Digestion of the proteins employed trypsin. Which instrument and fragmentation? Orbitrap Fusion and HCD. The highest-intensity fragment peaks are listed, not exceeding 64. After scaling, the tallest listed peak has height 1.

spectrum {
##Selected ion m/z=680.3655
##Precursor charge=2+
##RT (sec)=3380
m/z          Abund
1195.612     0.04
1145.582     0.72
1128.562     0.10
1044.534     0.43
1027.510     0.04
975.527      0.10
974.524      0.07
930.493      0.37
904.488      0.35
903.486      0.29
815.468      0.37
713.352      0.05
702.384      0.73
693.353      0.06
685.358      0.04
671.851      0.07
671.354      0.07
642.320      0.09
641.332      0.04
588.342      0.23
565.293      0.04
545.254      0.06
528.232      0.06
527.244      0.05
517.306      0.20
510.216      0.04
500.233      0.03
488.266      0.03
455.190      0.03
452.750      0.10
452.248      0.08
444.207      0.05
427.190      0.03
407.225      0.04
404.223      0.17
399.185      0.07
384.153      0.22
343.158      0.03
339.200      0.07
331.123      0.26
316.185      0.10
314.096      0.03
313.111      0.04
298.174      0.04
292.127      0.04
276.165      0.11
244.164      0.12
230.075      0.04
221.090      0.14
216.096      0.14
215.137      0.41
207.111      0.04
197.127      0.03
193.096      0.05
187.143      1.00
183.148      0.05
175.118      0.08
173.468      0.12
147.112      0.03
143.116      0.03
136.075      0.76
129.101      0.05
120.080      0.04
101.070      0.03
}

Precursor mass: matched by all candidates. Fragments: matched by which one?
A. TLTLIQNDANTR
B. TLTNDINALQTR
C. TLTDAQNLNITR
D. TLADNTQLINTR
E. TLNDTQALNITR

Answer: B
Matching the b and y ions to the spectrum gives 6 for A, 13 for B, 6 for C, 4 for D and 7 for E.

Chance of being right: 99%
Interpreted peaks:
187.143	a2
702.384	y6
1145.582	y10
1044.534	y9
215.137	b2
930.493	y8
815.468	y7
331.123	internal TND
588.342	y5
517.306	y4
404.223	y3
216.096	internal TN
276.165	y2
316.185	b3
1128.562	y10-NH3
175.118	y1
671.851	precursor-NH3^2
671.354	precursor-H2O^2
545.254	b5
528.232	b5-NH3
444.207	internal LTND
527.244	b5-H2O
1027.510	y9-NH3
685.358	y6-NH3
230.075	internal ND
298.174	b3-H2O
313.111	internal TND-H2O
197.127	b2-H2O
343.158	internal NDI
101.070	immonium Q
Another precursor seems to contribute: YGYAPIQASYPK, 2+, precursor 679.34. Ions: y1 147.112, b2 221.090, y2 244.164, b3 384.153, y3 407.225, b4 455.190, y5 565.293, y6 693.353, y8 903.486, y9 974.524